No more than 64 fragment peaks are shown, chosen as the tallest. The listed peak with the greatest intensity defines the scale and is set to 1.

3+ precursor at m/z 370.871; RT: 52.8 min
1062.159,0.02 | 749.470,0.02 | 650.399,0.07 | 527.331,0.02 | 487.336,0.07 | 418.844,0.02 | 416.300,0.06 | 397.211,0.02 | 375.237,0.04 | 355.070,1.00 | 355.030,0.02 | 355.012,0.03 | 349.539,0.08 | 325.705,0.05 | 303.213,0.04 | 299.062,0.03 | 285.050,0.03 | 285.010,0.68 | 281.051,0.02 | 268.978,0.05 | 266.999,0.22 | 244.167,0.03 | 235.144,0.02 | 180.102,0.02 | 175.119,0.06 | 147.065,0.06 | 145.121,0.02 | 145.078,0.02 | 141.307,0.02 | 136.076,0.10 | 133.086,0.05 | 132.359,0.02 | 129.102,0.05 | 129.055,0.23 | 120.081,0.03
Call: M(ox)DVVYALKR - 0.99
PTMs: oxidation on M1
Explained intensity: 20%
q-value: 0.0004
Specificity: one end was not made by the enzyme
Marked peaks:
1062.159,0.02 [n/a] | 749.470,0.02 [y(6)] | 650.399,0.07 [y(5)] | 527.331,0.02 [n/a] | 487.336,0.07 [y(4)] | 418.844,0.02 [n/a] | 416.300,0.06 [y(3)] | 397.211,0.02 [b(4)-CH4SO] | 375.237,0.04 [y(6) 2+] | 355.070,1.00 [n/a] | 355.030,0.02 [n/a] | 355.012,0.03 [n/a] | 349.539,0.08 [prec-CH4SO 3+] | 325.705,0.05 [y(5) 2+] | 303.213,0.04 [y(2)] | 299.062,0.03 [n/a] | 285.050,0.03 [n/a] | 285.010,0.68 [n/a] | 281.051,0.02 [n/a] | 268.978,0.05 [n/a] | 266.999,0.22 [n/a] | 244.167,0.03 [y(4) 2+] | 235.144,0.02 [n/a] | 180.102,0.02 [n/a] | 175.119,0.06 [y(1)] | 147.065,0.06 [n/a] | 145.121,0.02 [n/a] | 145.078,0.02 [n/a] | 141.307,0.02 [n/a] | 136.076,0.10 [imm. Y] | 133.086,0.05 [n/a] | 132.359,0.02 [n/a] | 129.102,0.05 [n/a] | 129.055,0.23 [n/a] | 120.081,0.03 [n/a]

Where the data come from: Species sampled: Mus musculus. Cleavage enzyme: trypsin. Mass spectrometer Orbitrap Exploris 480, fragmentation HCD.